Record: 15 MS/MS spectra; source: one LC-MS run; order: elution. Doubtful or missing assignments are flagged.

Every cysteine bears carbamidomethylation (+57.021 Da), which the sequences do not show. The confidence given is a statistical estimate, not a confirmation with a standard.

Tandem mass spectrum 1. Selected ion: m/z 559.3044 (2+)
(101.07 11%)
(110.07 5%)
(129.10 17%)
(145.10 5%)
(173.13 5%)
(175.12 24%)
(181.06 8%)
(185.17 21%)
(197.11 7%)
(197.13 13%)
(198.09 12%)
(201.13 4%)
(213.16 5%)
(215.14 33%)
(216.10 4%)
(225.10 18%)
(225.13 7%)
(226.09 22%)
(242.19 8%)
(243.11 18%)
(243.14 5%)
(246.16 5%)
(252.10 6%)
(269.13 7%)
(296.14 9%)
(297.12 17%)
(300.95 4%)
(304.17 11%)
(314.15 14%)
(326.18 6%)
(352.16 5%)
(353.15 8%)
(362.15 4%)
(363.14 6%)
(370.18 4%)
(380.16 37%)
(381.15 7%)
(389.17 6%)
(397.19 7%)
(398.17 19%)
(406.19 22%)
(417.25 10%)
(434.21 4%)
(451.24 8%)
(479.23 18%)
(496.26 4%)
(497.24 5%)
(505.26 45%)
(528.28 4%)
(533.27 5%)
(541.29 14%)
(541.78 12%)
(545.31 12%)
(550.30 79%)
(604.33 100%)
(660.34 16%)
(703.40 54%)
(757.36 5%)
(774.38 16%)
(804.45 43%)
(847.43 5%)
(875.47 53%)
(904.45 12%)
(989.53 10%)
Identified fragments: 101.07 (a1); 173.13 (internal TV-CO); 175.12 (y1); 201.13 (internal TV); 225.10 (b2-H2O); 226.09 (b2-NH3); 243.11 (b2); 246.16 (y2); 296.14 (b3-H2O); 297.12 (b3-NH3); 314.15 (b3); 389.17 (y3-NH3); 397.19 (b4-H2O); 398.17 (b4-NH3); 406.19 (y3); 496.26 (b5-H2O); 497.24 (b5-NH3); 505.26 (y4); 550.30 (prec-H2O++); 604.33 (y5); 703.40 (y6); 804.45 (y7); 989.53 (y9)
Suggested sequence: QNATVVVCAR
How sure: 90%

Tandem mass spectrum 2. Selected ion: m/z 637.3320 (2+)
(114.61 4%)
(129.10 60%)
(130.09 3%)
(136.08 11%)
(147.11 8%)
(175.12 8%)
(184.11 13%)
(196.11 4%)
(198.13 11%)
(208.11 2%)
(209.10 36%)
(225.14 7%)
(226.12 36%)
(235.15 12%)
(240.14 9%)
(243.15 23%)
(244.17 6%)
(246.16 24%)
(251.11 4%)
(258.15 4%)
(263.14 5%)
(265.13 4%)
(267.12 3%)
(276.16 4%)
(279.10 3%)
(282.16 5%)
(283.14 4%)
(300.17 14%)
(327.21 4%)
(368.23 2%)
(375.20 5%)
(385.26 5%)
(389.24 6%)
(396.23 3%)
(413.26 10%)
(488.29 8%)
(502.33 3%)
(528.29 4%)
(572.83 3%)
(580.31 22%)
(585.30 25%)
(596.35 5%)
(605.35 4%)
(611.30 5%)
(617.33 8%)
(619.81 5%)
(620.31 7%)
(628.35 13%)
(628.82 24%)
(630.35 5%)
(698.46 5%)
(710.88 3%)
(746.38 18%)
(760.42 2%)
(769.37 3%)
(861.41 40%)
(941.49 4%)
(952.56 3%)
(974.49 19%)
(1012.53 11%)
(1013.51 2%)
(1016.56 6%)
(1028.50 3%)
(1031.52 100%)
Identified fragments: 175.12 (y1); 225.14 (b2-H2O); 226.12 (b2-NH3); 243.15 (b2); 246.16 (y2); 282.16 (b3-H2O); 283.14 (b3-NH3); 300.17 (b3); 375.20 (y3); 385.26 (a4); 396.23 (b4-NH3); 413.26 (b4); 488.29 (y4); 528.29 (b5); 580.31 (y10++); 617.33 (y5); 628.82 (prec-NH3++); 746.38 (y6); 861.41 (y7); 974.49 (y8); 1013.51 (y9-H2O); 1028.50 (b9); 1031.52 (y9)
Suggested sequence: NKGIDEEIEAR
How sure: 99%

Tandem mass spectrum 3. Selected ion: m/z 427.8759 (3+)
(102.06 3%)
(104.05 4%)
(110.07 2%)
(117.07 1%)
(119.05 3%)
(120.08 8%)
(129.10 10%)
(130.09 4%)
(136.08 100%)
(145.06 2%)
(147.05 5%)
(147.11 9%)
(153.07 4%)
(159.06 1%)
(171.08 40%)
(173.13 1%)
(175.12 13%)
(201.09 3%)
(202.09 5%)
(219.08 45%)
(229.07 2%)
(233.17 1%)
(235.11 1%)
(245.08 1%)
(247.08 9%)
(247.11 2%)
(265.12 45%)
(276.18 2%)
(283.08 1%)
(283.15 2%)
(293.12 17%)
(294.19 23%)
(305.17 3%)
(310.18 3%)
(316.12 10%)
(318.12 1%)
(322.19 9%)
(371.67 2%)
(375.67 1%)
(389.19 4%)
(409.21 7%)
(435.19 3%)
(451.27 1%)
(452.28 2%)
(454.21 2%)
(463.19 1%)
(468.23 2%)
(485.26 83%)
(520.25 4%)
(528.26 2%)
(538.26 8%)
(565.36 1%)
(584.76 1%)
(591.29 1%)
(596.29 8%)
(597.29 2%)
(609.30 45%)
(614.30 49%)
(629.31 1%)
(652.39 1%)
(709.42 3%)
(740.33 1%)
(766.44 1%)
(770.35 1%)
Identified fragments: 102.06 (immonium E); 104.05 (immonium M); 110.07 (immonium H); 120.08 (immonium F); 129.10 (y1-H2O); 130.09 (y1-NH3); 136.08 (immonium Y); 147.11 (y1); 233.17 (a2); 310.18 (y2); 454.21 (y7++); 584.76 (y9++); 770.35 (y6)
Suggested sequence: LFNHMEAEYK
How sure: 98%
Apparently also in the isolation window: DMAEDFK (2+, m/z 428.19): 247.08 (b2); 294.19 (y2); 318.12 (b3); 409.21 (y3); 538.26 (y4); 609.30 (y5); 740.33 (y6)

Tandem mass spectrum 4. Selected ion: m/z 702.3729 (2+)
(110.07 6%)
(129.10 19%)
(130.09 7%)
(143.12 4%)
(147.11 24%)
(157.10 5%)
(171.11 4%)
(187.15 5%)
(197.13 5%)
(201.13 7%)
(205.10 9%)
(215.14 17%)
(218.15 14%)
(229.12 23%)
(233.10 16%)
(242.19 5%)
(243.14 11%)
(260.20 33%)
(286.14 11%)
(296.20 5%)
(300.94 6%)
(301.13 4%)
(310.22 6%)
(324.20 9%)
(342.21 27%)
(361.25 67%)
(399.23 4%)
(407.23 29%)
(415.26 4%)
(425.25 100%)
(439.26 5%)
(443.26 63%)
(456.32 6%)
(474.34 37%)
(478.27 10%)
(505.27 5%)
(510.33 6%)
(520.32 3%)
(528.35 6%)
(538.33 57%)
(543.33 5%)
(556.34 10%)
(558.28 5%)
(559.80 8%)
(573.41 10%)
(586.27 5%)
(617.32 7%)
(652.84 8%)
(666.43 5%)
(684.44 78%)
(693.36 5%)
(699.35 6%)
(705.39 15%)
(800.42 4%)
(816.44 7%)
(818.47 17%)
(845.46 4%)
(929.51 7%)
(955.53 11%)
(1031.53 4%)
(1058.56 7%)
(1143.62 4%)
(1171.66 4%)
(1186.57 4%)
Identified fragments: 110.07 (immonium H); 129.10 (y1-H2O); 130.09 (y1-NH3); 143.12 (a2); 147.11 (y1); 171.11 (b2); 201.13 (y2-NH3); 218.15 (y2); 286.14 (b3); 478.27 (y9++); 505.27 (y5); 558.28 (a5); 559.80 (y10++); 586.27 (b5); 617.32 (y11++); 652.84 (y12++); 693.36 (prec-H2O++); 699.35 (b6); 705.39 (y7); 818.47 (y8); 955.53 (y9)
Suggested sequence: VADYHLTVTGEAK
How sure: 99%

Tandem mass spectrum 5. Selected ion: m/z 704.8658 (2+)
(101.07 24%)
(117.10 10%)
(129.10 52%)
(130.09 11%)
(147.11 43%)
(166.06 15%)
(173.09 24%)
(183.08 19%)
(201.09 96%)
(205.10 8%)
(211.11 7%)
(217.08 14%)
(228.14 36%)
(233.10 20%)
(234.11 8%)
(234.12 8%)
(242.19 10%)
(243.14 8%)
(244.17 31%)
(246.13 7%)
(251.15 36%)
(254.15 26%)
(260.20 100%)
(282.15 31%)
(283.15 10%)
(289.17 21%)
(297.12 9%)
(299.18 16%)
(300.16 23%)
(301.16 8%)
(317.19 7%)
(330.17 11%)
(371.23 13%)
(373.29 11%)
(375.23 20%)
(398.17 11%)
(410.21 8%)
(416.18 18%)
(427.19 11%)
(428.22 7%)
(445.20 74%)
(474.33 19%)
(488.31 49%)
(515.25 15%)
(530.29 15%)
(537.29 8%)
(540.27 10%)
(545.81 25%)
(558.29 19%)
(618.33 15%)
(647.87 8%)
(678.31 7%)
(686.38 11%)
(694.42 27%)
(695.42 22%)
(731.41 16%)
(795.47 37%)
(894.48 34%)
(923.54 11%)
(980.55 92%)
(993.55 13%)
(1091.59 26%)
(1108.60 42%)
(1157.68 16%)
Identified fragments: 283.15 (b3-H2O); 289.17 (y2); 301.16 (b3); 398.17 (b4-H2O); 416.18 (b4); 515.25 (b5); 618.33 (y5); 678.31 (b6); 731.41 (y6); 894.48 (y7); 993.55 (y8)
Suggested sequence: DGKDVYLTLDNR
How sure: 90%
Apparently also in the isolation window: EAVQGQTGYTILK (2+, m/z 704.39): 147.11 (y1); 201.09 (b2); 260.20 (y2); 300.16 (b3); 373.29 (y3); 474.33 (y4); 694.42 (y6); 795.47 (y7); 923.54 (y8); 980.55 (y9)

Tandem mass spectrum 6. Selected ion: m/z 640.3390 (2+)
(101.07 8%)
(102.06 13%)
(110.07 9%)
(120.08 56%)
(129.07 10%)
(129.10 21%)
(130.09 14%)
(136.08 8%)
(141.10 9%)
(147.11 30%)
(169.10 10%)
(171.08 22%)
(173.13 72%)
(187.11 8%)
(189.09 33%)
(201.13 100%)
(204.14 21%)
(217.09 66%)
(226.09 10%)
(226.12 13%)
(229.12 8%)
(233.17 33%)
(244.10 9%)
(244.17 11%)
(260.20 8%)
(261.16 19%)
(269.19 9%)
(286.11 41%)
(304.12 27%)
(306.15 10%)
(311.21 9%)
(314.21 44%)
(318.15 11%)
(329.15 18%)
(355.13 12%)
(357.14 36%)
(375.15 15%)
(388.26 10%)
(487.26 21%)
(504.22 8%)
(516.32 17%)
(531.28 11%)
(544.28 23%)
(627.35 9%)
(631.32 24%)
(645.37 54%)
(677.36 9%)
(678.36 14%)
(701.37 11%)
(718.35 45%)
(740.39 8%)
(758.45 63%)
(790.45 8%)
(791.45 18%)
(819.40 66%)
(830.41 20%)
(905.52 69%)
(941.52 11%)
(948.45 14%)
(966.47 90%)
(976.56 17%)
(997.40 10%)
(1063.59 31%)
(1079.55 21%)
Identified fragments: 101.07 (immonium Q); 102.06 (immonium E); 120.08 (immonium F); 129.10 (y1-H2O); 130.09 (y1-NH3); 147.11 (y1); 189.09 (a2); 217.09 (b2); 260.20 (y2); 286.11 (b3-H2O); 304.12 (b3); 306.15 (internal SAF); 357.14 (b4-H2O); 375.15 (b4); 388.26 (y3); 504.22 (b5-H2O); 516.32 (y4); 627.35 (y5-H2O); 645.37 (y5); 758.45 (y6); 905.52 (y7); 976.56 (y8); 1063.59 (y9)
Suggested sequence: TDSAFIEQQLK
How sure: 99%

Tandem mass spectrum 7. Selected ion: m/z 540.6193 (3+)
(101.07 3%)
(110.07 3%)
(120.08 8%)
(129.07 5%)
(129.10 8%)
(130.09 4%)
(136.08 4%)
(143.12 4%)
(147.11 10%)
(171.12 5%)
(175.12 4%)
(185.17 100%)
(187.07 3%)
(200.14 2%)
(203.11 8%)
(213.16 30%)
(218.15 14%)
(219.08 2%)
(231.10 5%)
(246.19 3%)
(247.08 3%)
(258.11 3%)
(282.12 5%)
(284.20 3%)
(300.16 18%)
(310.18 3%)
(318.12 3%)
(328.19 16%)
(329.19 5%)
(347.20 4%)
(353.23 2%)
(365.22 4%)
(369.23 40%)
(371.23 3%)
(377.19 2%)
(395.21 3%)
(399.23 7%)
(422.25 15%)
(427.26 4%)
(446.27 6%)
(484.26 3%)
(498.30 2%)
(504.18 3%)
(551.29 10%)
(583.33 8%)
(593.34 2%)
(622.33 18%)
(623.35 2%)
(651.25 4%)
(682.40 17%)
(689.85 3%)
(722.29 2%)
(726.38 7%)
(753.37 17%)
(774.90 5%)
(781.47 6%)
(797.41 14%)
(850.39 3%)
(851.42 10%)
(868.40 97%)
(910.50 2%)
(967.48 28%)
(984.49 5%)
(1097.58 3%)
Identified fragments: 101.07 (a2); 110.07 (immonium H); 120.08 (immonium F); 129.07 (b2); 129.10 (y1-H2O); 130.09 (y1-NH3); 136.08 (immonium Y); 147.11 (y1); 200.14 (y2-H2O); 218.15 (y2); 329.19 (y3-H2O); 347.20 (y3); 446.27 (y4); 593.34 (y5); 689.85 (y12++); 774.90 (y14++); 984.49 (y8); 1097.58 (y9)
Suggested sequence: AGLGSHIYNNFVEAK
How sure: 90%
Apparently also in the isolation window: IVDMAEGFAK (2+, m/z 540.78): 213.16 (b2); 328.19 (b3); 365.22 (y3); 422.25 (y4); 551.29 (y5); 622.33 (y6); 753.37 (y7); 868.40 (y8); 967.48 (y9)

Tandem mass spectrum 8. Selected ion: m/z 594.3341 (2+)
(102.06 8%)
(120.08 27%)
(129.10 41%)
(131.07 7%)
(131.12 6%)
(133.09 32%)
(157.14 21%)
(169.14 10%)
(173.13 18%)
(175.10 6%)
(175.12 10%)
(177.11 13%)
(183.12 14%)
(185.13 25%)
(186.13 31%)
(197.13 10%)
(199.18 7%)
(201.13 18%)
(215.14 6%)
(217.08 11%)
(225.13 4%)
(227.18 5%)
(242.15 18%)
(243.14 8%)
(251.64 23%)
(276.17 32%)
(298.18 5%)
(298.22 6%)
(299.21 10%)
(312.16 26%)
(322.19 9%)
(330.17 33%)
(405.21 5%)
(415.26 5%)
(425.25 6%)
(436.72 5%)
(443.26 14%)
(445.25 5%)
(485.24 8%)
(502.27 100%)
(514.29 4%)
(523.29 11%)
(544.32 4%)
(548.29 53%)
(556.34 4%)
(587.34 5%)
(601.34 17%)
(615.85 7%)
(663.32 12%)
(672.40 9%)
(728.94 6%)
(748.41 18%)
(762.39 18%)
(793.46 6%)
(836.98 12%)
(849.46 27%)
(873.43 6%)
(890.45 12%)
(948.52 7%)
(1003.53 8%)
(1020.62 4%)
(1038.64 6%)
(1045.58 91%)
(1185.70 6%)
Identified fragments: 102.06 (immonium E); 120.08 (immonium F); 157.14 (a2); 175.12 (y1); 185.13 (b2); 298.22 (b3); 312.16 (internal VDP); 322.19 (y2); 436.72 (y7-H2O++); 502.27 (y8++); 548.29 (y4); 663.32 (y5); 762.39 (y6); 873.43 (y7-NH3); 890.45 (y7); 1003.53 (y8)
Suggested sequence: ALLQVDPEFR
How sure: 99%

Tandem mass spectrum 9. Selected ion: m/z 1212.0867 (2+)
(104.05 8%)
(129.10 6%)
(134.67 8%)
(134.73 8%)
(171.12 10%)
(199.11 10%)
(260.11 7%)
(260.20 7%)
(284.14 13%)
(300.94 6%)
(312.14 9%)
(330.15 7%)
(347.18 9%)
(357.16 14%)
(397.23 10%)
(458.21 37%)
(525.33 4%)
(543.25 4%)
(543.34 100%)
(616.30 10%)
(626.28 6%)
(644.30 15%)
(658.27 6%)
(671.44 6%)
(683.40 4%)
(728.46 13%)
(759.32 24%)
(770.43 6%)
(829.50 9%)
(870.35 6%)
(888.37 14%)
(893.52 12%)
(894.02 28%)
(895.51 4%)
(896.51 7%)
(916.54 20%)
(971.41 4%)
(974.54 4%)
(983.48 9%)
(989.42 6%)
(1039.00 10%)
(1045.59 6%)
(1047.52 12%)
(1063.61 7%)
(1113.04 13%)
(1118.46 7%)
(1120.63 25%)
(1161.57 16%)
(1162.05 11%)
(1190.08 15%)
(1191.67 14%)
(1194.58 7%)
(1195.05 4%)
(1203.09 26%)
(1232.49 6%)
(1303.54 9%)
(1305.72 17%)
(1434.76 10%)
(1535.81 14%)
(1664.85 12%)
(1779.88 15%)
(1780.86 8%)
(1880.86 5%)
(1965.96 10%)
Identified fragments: 104.05 (immonium M); 129.10 (y1-H2O); 171.12 (a2); 199.11 (b2); 260.11 (internal MQ); 260.20 (y2); 284.14 (internal PW); 312.14 (b3-H2O); 330.15 (b3); 357.16 (internal PMQ); 397.23 (internal PWL); 458.21 (b4); 525.33 (y4-H2O); 543.34 (y4); 616.30 (a5); 626.28 (b5-H2O); 644.30 (b5); 671.44 (y5); 728.46 (y6); 759.32 (b6); 829.50 (y7); 870.35 (b7-H2O); 888.37 (b7); 916.54 (y8); 971.41 (b8-H2O); 983.48 (y17++); 989.42 (b8); 1039.00 (y18-NH3++); 1047.52 (y18++); 1063.61 (y9); 1113.04 (y19++); 1118.46 (b9); 1120.63 (y10); 1161.57 (y20++); 1191.67 (y11); 1203.09 (prec-H2O++); 1303.54 (b11); 1305.72 (y12); 1434.76 (y13); 1535.81 (y14); 1664.85 (y15); 1779.88 (y16); 1965.96 (y17)
Suggested sequence: TPMQWDETENAGFSTGKPWLK
How sure: 99%

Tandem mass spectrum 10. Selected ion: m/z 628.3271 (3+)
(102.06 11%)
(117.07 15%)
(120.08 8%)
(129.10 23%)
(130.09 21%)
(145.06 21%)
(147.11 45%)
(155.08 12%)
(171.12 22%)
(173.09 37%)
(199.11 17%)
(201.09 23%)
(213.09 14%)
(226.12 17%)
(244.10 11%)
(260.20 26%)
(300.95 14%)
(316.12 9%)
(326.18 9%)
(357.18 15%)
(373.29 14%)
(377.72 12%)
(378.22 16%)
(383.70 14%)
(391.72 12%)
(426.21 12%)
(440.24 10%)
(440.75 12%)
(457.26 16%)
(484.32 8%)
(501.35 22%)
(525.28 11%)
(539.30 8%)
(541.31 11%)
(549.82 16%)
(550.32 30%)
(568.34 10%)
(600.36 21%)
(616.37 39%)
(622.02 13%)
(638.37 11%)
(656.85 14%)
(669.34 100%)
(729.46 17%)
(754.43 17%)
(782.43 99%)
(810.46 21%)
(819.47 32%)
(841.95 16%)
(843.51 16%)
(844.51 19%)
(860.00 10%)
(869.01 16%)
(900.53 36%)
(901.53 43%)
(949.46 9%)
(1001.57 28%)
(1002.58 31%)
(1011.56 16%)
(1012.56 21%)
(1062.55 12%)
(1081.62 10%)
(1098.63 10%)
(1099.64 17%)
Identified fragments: 102.06 (immonium E); 129.10 (y1-H2O); 130.09 (y1-NH3); 147.11 (y1); 173.09 (a2); 201.09 (b2); 260.20 (y2); 316.12 (b3); 656.85 (y11++); 841.95 (y15++); 949.46 (y8); 1062.55 (y9)
Suggested sequence: AEDAALHIINETEESIK
How sure: 90%
Apparently also in the isolation window: GSVGRPDLPTGNLDQLLK (3+, m/z 627.36): 145.06 (b2); 373.29 (y3); 457.26 (b5); 501.35 (y4); 616.37 (y5); 669.34 (b7); 729.46 (y6); 782.43 (b8); 843.51 (y7); 900.53 (y8); 1001.57 (y9); 1098.63 (y10)

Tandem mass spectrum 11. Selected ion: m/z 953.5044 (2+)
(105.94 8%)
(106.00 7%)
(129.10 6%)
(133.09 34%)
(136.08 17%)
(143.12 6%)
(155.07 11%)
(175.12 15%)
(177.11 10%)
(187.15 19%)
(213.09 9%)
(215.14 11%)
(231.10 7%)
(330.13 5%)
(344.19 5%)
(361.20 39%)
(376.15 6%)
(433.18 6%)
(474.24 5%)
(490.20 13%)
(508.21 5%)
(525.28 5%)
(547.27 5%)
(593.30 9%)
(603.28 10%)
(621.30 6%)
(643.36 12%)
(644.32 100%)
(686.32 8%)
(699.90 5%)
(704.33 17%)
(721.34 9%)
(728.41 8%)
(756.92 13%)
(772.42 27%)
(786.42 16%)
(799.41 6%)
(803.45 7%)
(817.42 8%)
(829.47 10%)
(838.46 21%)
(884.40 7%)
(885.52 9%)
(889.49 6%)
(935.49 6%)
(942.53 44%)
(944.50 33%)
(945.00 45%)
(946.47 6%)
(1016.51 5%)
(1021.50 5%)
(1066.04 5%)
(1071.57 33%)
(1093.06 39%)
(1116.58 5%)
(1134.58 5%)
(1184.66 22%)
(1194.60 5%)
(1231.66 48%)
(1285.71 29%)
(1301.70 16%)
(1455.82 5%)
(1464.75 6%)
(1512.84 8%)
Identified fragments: 136.08 (immonium Y); 175.12 (y1); 187.15 (internal LT-CO); 213.09 (b2-H2O); 215.14 (internal LT); 231.10 (b2); 344.19 (internal TLE); 361.20 (y2); 376.15 (b3-H2O); 433.18 (b4-H2O); 490.20 (b5-H2O); 508.21 (b5); 547.27 (y4); 593.30 (a6); 603.28 (b6-H2O); 621.30 (b6); 643.36 (y11++); 644.32 (y5); 699.90 (y12++); 704.33 (b7-H2O); 728.41 (y13++); 756.92 (y14++); 772.42 (y6); 817.42 (b8-H2O); 838.46 (y15++); 942.53 (y8); 944.50 (prec-H2O++); 945.00 (prec-NH3++); 946.47 (b9-H2O); 1021.50 (b10); 1071.57 (y9); 1116.58 (b11-H2O); 1134.58 (b11); 1184.66 (y10); 1285.71 (y11); 1455.82 (y13); 1512.84 (y14)
Suggested sequence: ETYGGLTLEGLKPGEWR
How sure: 99%

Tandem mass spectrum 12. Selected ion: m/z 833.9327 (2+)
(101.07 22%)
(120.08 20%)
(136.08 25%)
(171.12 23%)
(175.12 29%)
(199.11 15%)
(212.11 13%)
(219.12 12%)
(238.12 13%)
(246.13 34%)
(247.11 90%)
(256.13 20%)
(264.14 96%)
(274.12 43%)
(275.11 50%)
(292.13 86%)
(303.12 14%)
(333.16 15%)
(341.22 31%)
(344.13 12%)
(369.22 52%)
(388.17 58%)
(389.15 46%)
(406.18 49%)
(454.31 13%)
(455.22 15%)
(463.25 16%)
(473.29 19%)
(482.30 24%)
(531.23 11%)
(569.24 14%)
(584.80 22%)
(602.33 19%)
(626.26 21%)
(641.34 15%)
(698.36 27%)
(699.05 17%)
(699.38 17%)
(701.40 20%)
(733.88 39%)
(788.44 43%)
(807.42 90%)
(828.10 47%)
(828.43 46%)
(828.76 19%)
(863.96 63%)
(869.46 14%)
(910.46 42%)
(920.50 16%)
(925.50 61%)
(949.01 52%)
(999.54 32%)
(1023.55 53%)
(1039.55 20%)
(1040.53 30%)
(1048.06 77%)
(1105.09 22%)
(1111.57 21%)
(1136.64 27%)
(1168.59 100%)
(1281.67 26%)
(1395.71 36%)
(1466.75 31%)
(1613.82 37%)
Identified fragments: 120.08 (immonium F); 531.23 (b5); 910.46 (y8); 1023.55 (y9); 1136.64 (y10)
Suggested sequence: LDNGMILSLETEGFK
How sure: 60%

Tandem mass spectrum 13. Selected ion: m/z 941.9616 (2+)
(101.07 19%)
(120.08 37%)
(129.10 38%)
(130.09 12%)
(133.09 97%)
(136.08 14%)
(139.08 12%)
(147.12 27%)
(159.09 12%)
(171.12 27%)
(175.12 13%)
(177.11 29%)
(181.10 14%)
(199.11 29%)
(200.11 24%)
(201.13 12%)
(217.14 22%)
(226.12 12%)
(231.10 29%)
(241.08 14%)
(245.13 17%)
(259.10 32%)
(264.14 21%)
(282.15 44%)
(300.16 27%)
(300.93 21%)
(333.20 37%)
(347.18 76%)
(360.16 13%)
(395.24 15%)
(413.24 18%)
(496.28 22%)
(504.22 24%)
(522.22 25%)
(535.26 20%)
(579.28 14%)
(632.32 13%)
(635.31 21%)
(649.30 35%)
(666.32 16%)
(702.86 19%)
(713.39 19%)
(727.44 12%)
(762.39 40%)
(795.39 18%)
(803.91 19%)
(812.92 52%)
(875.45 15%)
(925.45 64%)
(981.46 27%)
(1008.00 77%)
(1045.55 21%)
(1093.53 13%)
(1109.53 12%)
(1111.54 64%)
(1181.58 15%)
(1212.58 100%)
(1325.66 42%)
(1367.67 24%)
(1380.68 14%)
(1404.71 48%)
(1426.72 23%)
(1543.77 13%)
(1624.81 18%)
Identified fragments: 129.10 (y1-H2O); 130.09 (y1-NH3); 136.08 (immonium Y); 147.12 (y1); 159.09 (immonium W); 231.10 (a2); 241.08 (b2-H2O); 259.10 (b2); 282.15 (internal PTT-H2O); 300.16 (internal PTT); 333.20 (y2); 413.24 (internal PTTL); 535.26 (y4); 649.30 (y5); 762.39 (y6); 803.91 (y13-H2O++); 812.92 (y13++); 925.45 (y7); 1093.53 (y8-H2O); 1111.54 (y8); 1212.58 (y9); 1325.66 (y10); 1426.72 (y11)
Suggested sequence: EEPTTLTWYLNSDWK
How sure: 99%

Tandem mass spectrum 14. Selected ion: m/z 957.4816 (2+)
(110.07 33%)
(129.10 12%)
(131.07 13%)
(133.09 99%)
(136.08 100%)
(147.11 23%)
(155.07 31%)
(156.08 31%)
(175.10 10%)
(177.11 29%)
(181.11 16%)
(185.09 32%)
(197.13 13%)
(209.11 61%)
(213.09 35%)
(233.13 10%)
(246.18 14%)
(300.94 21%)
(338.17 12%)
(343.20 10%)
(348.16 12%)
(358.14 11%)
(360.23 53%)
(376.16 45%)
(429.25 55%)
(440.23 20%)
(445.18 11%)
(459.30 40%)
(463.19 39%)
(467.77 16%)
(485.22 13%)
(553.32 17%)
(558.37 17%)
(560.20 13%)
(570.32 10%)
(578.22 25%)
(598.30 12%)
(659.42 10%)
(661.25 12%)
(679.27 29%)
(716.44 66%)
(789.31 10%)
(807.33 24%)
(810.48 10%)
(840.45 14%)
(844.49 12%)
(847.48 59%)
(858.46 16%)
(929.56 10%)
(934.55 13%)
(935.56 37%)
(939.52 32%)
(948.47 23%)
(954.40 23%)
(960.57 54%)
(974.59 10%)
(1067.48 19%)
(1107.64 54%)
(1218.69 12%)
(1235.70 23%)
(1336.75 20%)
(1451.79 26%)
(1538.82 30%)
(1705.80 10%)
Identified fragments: 129.10 (y1-H2O); 136.08 (immonium Y); 147.11 (y1); 185.09 (a2); 213.09 (b2); 246.18 (y2); 343.20 (y3-NH3); 348.16 (a3); 358.14 (b3-H2O); 360.23 (y3); 376.16 (b3); 445.18 (b4-H2O); 459.30 (y4); 463.19 (b4); 558.37 (y5); 560.20 (b5-H2O); 578.22 (b5); 659.42 (y6); 679.27 (b6); 716.44 (y7); 789.31 (b7-H2O); 807.33 (b7); 847.48 (y8); 954.40 (b8); 960.57 (y9); 1067.48 (b9); 1107.64 (y10); 1235.70 (y11); 1336.75 (y12); 1451.79 (y13); 1538.82 (y14)
Suggested sequence: DPYSDTQFLMGTVVNVK
How sure: 99%

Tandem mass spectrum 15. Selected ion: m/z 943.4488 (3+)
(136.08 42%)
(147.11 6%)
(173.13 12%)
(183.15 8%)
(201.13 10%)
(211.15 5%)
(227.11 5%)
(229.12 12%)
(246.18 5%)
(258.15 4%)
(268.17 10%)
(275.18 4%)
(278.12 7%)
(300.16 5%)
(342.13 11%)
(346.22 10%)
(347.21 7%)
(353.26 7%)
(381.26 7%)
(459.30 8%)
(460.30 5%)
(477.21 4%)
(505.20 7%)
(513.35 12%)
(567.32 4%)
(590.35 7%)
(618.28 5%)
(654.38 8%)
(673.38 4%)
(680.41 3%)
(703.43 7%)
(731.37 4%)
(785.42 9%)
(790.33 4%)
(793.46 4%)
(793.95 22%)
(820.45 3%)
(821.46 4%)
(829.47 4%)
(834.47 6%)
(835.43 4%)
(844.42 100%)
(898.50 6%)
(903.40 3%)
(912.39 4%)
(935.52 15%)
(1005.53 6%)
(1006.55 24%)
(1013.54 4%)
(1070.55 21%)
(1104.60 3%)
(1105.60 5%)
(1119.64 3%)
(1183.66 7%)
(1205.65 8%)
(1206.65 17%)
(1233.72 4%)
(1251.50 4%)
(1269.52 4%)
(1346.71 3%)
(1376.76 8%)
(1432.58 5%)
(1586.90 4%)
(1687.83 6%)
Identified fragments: 136.08 (immonium Y); 147.11 (y1); 258.15 (y2-NH3); 275.18 (y2); 346.22 (y3); 459.30 (y4); 703.43 (y6); 834.47 (y7); 935.52 (y8); 1006.55 (y9); 1119.64 (y10); 1251.50 (b11-H2O); 1269.52 (b11); 1432.58 (b12)
Suggested sequence: EIDTHPENMDSYYNLATMLMLAQK
How sure: 90%
Apparently also in the isolation window: DLAPLGITVNAFCPGIVK (2+, m/z 943.03): 229.12 (b2); 246.18 (y2); 300.16 (b3); 513.35 (y5); 567.32 (b6); 673.38 (y6); 680.41 (b7); 820.45 (y7); 1005.53 (y9); 1104.60 (y10); 1205.65 (y11)

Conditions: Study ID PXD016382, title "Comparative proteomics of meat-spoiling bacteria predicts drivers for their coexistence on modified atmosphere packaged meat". Conditions of this sample: material: bacterial cells; medium: meat simulation medium; time: exponential growth phase. The sample was digested using trypsin. MS2 spectra: HCD, acquired on Q Exactive HF-X.